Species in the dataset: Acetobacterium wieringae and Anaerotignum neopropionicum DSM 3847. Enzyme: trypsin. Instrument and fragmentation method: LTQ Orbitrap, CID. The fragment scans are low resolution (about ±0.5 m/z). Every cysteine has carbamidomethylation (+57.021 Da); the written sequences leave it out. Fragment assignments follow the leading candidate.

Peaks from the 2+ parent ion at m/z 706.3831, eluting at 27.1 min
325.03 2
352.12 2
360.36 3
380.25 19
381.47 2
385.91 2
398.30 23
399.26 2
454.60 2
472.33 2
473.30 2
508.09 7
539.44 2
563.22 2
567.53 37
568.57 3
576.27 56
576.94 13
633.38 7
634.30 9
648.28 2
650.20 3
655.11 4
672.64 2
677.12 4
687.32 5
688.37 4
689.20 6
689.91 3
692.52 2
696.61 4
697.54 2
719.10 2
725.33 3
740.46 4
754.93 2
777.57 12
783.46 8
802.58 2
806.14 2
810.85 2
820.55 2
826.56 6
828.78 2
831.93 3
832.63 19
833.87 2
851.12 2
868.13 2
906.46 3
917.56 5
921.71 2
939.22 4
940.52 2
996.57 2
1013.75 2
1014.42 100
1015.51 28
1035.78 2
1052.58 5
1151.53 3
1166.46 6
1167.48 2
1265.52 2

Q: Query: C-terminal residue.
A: K, that is, lysine.

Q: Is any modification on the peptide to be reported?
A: No, nothing to report.

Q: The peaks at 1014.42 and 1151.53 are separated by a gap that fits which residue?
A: A residue mass of 137.06, that of histidine (H), matches the observed gap of 137.11.

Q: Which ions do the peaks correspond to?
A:
y3+ +NVK	360.36
y4+ +I	473.30
y6+ +TI	687.32
y7+ +D	802.58
y8+ +D	917.56
y9+ +P	1014.42
y10+ +H	1151.53
y10++	576.27
b3+ +LFH	398.30
b6+ +PDD	725.33
b8+ +TI	939.22
b9+ +I	1052.58
b10+ +N	1166.46
y9-H2O+	996.57
y10-H2O++	567.53
b3-H2O+	380.25
b3+ isotope	399.26
y9+ isotope	1015.51
b10+ isotope	1167.48

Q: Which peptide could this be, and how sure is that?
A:
- LFHPDDTIINVK: near certain

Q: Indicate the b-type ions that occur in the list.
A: b3, b6, b8, b9 and b10.

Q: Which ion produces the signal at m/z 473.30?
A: Assignment for m/z 473.30: y4+, i.e. the last 4 residues (INVK), charge 1+.